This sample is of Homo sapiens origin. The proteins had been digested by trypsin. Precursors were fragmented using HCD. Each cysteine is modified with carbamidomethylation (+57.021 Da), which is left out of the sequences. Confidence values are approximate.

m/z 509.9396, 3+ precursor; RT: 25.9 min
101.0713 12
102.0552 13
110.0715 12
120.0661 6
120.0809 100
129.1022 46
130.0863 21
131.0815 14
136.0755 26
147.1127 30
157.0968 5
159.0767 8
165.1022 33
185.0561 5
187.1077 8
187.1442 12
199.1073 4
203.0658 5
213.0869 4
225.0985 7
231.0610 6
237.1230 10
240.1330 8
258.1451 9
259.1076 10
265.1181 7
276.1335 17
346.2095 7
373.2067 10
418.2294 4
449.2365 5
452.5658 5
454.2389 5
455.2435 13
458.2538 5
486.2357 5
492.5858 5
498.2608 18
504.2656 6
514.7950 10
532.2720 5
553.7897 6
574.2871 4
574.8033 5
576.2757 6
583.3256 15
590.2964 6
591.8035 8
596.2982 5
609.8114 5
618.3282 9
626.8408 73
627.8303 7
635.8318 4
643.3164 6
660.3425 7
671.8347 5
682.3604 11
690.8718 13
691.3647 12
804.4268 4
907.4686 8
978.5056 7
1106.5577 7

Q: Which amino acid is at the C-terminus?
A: Lysine [K].

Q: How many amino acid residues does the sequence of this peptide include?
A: Length: 13 residues.

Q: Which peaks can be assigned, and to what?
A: 101.07 -> Q immonium; 102.06 -> E immonium; 110.07 -> H immonium; 120.08 -> F immonium; 129.10 -> y1-H2O; 130.09 -> y1-NH3; 147.11 -> y1; 225.10 -> int(SH); 258.15 -> y2-NH3; 259.11 -> b2-NH3; 276.13 -> b2; 346.21 -> y3; 418.23 -> y11+++; 458.25 -> y8++; 504.27 -> p-NH3+++; 514.80 -> y9++; 532.27 -> y5; 583.33 -> y10++; 591.80 -> b10++; 626.84 -> y11++; 690.87 -> y12++

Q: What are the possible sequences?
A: {"FQSHIRVQGEAQK": "99%"}